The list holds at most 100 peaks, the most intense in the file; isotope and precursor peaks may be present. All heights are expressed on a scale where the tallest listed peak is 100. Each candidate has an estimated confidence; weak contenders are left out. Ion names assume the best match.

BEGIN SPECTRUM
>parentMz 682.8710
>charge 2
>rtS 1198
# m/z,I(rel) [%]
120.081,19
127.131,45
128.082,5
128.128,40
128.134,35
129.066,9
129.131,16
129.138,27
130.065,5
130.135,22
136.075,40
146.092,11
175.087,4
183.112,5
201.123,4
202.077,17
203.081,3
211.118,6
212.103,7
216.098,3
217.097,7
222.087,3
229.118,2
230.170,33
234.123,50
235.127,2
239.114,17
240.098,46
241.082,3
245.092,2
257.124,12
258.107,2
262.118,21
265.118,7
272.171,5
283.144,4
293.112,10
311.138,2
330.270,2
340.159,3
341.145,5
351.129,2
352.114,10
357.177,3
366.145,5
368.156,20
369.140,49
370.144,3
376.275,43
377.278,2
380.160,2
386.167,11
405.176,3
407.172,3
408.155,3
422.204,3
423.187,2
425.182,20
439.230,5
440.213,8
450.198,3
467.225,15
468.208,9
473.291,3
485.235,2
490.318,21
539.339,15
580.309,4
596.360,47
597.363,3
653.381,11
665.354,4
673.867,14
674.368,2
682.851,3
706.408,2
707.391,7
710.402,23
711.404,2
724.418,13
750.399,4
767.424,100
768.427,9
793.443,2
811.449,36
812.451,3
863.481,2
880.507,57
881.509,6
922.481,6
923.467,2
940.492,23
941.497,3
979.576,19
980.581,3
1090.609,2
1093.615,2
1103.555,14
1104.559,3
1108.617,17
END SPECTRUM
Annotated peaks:
tag reporter 127.131
tag reporter 128.128
tag reporter 128.134
tag reporter 129.131
tag reporter 129.138
tag reporter 130.135
imm. Y 136.075
internal EV-CO 201.123
internal EV 229.118
whole tag 230.170
b2-H2O 239.114
b2-NH3 240.098
b2 257.124
internal QE 258.107
internal QEV 357.177
b3-H2O 368.156
b3-NH3 369.140
b3-NH3 13C 370.144
y1 376.275
y1 13C 377.278
b3 386.167
b4-H2O 467.225
b4-NH3 468.208
y2-NH3 473.291
b4 485.235
y2 490.318
b5-H2O 580.309
y3 653.381
prec-H2O(2+) 673.867
prec-H2O(2+) 13C 674.368
y4 710.402
y4 13C 711.404
y5-NH3 750.399
y5 767.424
y5 13C 768.427
y6-NH3 863.481
y6 880.507
y6 13C 881.509
y7 979.576
y7 13C 980.581
y8-H2O 1090.609
y8 1108.617
Sequence: QQEVLGGYNK[TMT6plex]
Certainty: 99%
Mods: a TMT 6/10/11-plex tag on K10
Matched intensity: 63%
Cleavages seen: 8 of 9
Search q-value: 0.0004
Protein: Proline-specific endopeptidase (AOB46_03455, A0A0N0ZY24)
Residues: 429-438
Precursor neutral mass: 1363.727 Da
Residues whose order the peaks leave open: none

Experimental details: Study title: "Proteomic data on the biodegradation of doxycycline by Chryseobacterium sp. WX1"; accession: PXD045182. The analysed material came from Chryseobacterium sp. P567. Proteins were digested with trypsin. The mass spectrometer used was Orbitrap Exploris 480, with HCD as the fragmentation method.